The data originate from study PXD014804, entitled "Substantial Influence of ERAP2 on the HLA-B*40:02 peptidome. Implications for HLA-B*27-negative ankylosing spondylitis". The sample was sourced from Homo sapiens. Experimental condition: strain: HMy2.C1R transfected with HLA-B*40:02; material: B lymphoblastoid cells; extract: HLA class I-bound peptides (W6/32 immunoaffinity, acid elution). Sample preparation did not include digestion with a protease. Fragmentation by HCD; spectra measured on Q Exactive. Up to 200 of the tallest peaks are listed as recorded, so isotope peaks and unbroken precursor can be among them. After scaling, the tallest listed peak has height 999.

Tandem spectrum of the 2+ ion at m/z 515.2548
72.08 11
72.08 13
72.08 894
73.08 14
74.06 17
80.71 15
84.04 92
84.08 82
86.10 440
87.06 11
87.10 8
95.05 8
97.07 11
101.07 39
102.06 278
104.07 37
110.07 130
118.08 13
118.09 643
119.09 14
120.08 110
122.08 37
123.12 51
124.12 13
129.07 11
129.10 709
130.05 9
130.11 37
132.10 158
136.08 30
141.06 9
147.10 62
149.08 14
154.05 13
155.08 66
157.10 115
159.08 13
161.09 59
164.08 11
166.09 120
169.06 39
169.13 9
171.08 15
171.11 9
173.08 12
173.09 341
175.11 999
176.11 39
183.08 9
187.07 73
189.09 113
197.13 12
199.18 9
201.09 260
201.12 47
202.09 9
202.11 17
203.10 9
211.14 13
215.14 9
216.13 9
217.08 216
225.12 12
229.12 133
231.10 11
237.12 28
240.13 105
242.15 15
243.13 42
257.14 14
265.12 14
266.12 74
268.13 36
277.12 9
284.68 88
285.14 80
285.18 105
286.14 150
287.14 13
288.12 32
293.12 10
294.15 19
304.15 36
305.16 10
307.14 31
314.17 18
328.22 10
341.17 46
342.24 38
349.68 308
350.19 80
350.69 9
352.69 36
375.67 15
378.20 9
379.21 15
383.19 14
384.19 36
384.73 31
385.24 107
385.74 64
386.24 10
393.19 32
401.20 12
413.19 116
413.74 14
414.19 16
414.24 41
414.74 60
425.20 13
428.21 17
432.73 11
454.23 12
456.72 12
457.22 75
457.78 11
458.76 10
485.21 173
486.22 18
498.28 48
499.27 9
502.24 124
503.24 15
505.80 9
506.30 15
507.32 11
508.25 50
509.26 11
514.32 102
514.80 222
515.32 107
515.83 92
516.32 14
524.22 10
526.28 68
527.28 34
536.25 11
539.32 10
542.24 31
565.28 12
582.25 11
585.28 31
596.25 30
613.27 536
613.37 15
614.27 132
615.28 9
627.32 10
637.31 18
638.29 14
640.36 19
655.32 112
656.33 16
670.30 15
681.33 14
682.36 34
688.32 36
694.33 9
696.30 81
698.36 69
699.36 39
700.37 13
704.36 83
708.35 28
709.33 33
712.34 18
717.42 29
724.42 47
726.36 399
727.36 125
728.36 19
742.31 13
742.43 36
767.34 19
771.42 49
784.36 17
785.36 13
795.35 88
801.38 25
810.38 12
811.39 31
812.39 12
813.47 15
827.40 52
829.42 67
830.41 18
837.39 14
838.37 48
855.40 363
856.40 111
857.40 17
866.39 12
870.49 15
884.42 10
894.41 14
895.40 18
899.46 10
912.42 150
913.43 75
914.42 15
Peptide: AEFHQIEGV
ID confidence: 0.99
Mods: none
Theoretical neutral mass: 1028.4927 Da
Precursor mass error: +2.3 ppm
Cleavages seen: 7 of 8
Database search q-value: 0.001
Species: Homo sapiens
Neutral mass: 1028.495 Da
Identified fragments: y1 +V = 118.09, y2 +G = 175.11, y3 +E = 304.15, y6 +HQI = 682.36, y7 +F = 829.42, b2 +AE = 201.09, b4 +FH = 485.21, b5 +Q = 613.27, b5++ = 307.14, b6 +I = 726.36, b7 +E = 855.40, b7++ = 428.21, b8 +G = 912.42, b8++ = 456.72, y2-H2O = 157.10, y3-H2O = 286.14, y7-NH3 = 812.39, b2-H2O = 183.08, b5-NH3 = 596.25, b6-H2O = 708.35, b6-NH3 = 709.33, b7-H2O = 837.39, b7-NH3 = 838.37, b8-H2O = 894.41, b8-NH3 = 895.40, a2 = 173.09, a4 = 457.22, a5 = 585.28, a6 = 698.36, a7 = 827.40, a8 = 884.42, internal-EG-CO = 159.08, internal-EG-H2O = 169.06, internal-EG = 187.07, internal-IE-CO = 215.14, internal-IE-H2O = 225.12, internal-QI = 242.15, internal-IE = 243.13, internal-FH-CO = 257.14, internal-HQ = 266.12, internal-EF = 277.12, internal-FH = 285.14, internal-HQI = 379.21, internal-FHQ = 413.19, internal-HQIE = 508.25, internal-FHQI = 526.28, internal-EFHQ = 542.24, Imm-V = 72.08, Imm-E-H2O = 84.04, Imm-L/I = 86.10, Imm-Q = 101.07, Imm-E = 102.06, Imm-H = 110.07, Imm-F = 120.08, Imm-V isotope = 73.08, Imm-L/I isotope = 87.10, y1 isotope = 119.09, y2 isotope = 176.11, b2 isotope = 202.09, y3-H2O isotope = 287.14, b4 isotope = 486.22, internal-HQIE isotope = 509.26, internal-FHQI isotope = 527.28, b5 isotope = 614.27, b5 2nd isotope = 615.28, a6 isotope = 699.36, a6 2nd isotope = 700.37, b6 isotope = 727.36, b6 2nd isotope = 728.36, b7 isotope = 856.40, b7 2nd isotope = 857.40, b8 isotope = 913.43